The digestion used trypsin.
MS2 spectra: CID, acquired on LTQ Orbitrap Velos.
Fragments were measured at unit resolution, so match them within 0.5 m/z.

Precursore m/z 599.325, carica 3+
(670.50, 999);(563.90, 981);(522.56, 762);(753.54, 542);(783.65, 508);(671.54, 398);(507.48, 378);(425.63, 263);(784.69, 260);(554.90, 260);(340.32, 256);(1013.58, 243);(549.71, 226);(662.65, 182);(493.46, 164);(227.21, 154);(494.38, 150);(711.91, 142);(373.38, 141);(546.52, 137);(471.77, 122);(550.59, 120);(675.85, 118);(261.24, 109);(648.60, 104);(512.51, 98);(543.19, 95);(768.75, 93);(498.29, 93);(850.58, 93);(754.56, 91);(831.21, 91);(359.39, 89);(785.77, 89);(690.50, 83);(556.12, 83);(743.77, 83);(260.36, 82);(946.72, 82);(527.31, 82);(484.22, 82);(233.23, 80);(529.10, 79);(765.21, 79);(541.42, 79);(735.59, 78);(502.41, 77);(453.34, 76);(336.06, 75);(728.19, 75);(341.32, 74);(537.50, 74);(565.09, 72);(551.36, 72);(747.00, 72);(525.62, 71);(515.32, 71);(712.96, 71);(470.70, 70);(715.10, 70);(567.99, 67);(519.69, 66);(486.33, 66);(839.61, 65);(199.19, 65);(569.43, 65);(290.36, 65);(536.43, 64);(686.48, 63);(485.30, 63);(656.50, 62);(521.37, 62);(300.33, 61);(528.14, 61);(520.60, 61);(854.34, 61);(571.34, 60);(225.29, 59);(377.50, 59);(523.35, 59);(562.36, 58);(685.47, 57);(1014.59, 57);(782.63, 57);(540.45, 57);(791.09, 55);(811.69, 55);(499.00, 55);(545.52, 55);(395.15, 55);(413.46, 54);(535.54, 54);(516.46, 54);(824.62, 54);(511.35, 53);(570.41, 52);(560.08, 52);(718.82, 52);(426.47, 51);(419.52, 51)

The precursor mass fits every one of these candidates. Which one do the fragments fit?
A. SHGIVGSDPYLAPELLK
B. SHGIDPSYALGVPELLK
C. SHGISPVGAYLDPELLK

SHGIVGSDPYLAPELLK, option A. Tally of matched b and y ions: 22 for A, 12 for B and 13 for C.

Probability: 99%
Ion assignments: b2 = 225.29; y2 = 260.36; y3 = 373.38; b10-H2O^2 = 498.29; y4 = 502.41; b10^2 = 507.48; y9^2 = 522.56; b11-H2O^2 = 554.90; b11^2 = 563.90; y6 = 670.50; y6 M+1 = 671.54; b8 = 753.54; b8 M+1 = 754.56; y7 = 783.65; y7 M+1 = 784.69; b9 = 850.58; y8 = 946.72; b10 = 1013.58; b10 M+1 = 1014.59